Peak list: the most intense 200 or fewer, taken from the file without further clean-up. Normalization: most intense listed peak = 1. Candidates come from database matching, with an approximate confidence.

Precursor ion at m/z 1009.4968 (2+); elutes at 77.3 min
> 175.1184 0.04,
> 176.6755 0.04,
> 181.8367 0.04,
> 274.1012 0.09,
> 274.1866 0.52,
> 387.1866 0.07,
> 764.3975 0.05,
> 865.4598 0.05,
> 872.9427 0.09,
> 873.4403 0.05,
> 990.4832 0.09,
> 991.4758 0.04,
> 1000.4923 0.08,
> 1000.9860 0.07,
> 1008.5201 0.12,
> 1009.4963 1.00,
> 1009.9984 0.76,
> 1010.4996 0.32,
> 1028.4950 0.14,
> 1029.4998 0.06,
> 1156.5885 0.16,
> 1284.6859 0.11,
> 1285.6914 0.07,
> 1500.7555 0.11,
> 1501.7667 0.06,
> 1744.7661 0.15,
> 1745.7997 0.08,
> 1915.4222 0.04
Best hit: SADLMTDKKYTFEVDVR 0.99
Modifications: none | Formula: C88H140N22O30S | Calculated mass: 2016.9826 Da | Mass error: -1.8 ppm | Share of listed intensity explained: 87% | Backbone bonds with an ion: 8 of 16 | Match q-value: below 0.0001 | From protein: Large ribosomal subunit protein uL23 (rplW, A0ABM5M3R8) | Location: 17-33 | Taxon: Bacillus atrophaeus | Precursor neutral mass: 2016.979 Da | Residues whose order the peaks leave open: S1-D3, T6-D7, Y10-D15
Assignments: 175.1184 [y1] | 274.1866 [y2] | 1028.4950 [y8] | 1156.5885 [y9] | 1284.6859 [y10] | 1500.7555 [y12] | 872.9427 [y14²⁺] | 274.1012 [b3] | 387.1866 [b4] | 990.4832 [b9] | 1000.4923 [prec-H2O²⁺] | 1009.4963 [prec²⁺] | 873.4403 [y14²⁺ 13C] | 1000.9860 [prec-H2O²⁺ 13C] | 1009.9984 [prec²⁺ 13C] | 1010.4996 [prec²⁺ 13C2] | 1029.4998 [y8 13C] | 1285.6914 [y10 13C] | 1501.7667 [y12 13C]

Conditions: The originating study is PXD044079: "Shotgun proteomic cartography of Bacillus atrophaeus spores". The sample comes from Bacillus atrophaeus ATCC 9372. Recorded for this sample: strain: ATCC 9372; material: spores; extract: SDS-PAGE single band, trypsin digest. Cleavage enzyme: trypsin. The instrument used was Q Exactive HF.